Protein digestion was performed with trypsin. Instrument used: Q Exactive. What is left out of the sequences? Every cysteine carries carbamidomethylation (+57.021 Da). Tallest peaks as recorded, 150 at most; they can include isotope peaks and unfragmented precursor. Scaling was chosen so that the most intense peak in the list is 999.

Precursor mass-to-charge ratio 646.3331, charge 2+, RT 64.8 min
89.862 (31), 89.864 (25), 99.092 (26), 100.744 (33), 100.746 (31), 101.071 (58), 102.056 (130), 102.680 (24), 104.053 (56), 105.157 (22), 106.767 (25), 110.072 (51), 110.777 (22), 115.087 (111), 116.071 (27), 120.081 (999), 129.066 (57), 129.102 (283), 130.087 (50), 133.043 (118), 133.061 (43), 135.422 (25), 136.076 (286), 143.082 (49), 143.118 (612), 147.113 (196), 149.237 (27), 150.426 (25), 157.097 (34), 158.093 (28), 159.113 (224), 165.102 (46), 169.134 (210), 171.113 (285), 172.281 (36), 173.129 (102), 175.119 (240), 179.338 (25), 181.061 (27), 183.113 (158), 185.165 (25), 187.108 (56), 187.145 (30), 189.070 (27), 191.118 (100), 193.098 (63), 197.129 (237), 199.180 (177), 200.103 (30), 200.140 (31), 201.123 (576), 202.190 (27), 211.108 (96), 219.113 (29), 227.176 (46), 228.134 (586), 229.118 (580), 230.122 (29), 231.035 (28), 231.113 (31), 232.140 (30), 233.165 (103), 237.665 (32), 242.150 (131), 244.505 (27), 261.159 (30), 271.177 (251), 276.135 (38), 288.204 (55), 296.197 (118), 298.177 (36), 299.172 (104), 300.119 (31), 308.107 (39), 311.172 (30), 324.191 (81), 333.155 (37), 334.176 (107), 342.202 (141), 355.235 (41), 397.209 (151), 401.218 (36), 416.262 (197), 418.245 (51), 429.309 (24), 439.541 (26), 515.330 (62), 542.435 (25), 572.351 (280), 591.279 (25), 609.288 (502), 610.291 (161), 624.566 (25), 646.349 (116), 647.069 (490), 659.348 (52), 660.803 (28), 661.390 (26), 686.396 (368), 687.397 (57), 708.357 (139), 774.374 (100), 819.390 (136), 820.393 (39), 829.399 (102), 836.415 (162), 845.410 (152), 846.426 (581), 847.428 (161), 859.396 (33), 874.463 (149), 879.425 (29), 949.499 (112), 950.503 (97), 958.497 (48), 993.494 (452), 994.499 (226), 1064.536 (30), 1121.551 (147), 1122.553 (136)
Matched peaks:
175.12,y1 +R
288.20,y2 +L
416.26,y3 +Q
515.33,y4 +V
572.35,y5 +G
686.40,y6 +N
846.43,y7 +C
993.49,y8 +F
1064.54,y9 +A
1121.55,y10 +G
171.11,b2 +GL
228.13,b3 +G
299.17,b4 +A
158.09,y1-NH3
271.18,y2-NH3
829.40,y7-NH3
143.12,a2
200.14,a3
129.07,int. GA
129.10,int. GV-CO
157.10,int. GV
191.12,int. AF-CO
219.11,int. AF
242.15,int. QL
276.14,int. GAF
308.11,int. FC
101.07,imm(Q)
120.08,imm(F)
133.04,imm(C(cam))
687.40,y6 13C
847.43,y7 13C
994.50,y8 13C
1122.55,y10 13C
Putative IDs:
* GLGAFCNGVQLR, high
Monoisotopic mass: 1290.6503 Da
Mass error: +1.0 ppm
Share of listed intensity explained: 46%
Backbone bonds with an ion: 10 of 11
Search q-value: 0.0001
Observed mass: 1290.652 Da
Probable co-eluting peptide: EVIIQVPDSYK (2+, m/z 645.85): y1 147.11, b2 229.12, b3 342.20, y3 397.21, y5 609.29, y6 708.36, y7 836.42, y8 949.50